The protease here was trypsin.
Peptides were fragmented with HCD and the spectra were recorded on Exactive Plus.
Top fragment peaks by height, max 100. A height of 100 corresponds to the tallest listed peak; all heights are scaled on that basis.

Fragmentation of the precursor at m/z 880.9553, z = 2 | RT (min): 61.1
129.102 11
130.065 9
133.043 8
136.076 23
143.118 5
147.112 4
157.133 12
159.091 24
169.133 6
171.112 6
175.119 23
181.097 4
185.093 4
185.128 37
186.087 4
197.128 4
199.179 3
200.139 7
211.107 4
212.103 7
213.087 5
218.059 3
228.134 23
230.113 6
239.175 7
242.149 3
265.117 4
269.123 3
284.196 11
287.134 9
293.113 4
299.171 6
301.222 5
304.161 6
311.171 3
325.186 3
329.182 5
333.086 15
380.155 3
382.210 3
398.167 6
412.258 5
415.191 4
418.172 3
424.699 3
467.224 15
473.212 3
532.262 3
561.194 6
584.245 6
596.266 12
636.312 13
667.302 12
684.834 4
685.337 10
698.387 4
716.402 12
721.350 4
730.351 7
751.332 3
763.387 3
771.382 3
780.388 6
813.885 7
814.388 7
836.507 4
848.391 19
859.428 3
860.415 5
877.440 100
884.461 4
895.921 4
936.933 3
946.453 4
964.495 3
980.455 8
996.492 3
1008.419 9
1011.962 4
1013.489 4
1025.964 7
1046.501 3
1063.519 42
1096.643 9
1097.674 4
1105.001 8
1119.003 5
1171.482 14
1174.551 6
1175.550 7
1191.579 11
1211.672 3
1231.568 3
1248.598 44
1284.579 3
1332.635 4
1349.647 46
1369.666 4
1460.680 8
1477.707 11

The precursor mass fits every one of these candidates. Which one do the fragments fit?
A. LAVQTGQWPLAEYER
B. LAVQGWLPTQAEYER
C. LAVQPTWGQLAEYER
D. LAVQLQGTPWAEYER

Answer A: LAVQTGQWPLAEYER. b and y ions with a match: 18 for A, 10 for B, 11 for C and 10 for D.

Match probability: 0.99
Ions assigned: 877.440 [y7], 1349.647 [y11], 1248.598 [y10], 1063.519 [y8], 185.128 [b2], 159.091 [imm W], 136.076 [imm Y], 228.134 [VQ internal], 175.119 [y1], 467.224 [y3], 157.133 [a2], 667.302 [y5], 596.266 [y4], 1477.707 [y12], 284.196 [b3], 1191.579 [y9], 287.134 [y2-NH3], 1460.680 [y12-NH3], 730.351 [y12-H2O^2], 1175.550 [y9-NH3 M+1], 200.139 [VQ-CO internal], 212.103 [QT-H2O internal], 780.388 [y6], 171.112 [AV internal], 1174.551 [y9-NH3], 299.171 [AVQ internal], 230.113 [QT internal], 304.161 [y2], 860.415 [y7-NH3], 329.182 [VQT internal], 143.118 [AV-CO internal], 412.258 [b4], 293.113 [EY internal], 186.087 [GQ internal], 415.191 [QTGQ internal], 698.387 [b7], 884.461 [b8], 265.117 [EY-CO internal], 532.262 [y8^2], 1046.501 [y8-NH3], 473.212 [TGQW internal], 964.495 [b9-NH3], 311.171 [VQT-H2O internal], 1231.568 [y10-NH3], 859.428 [y7-H2O]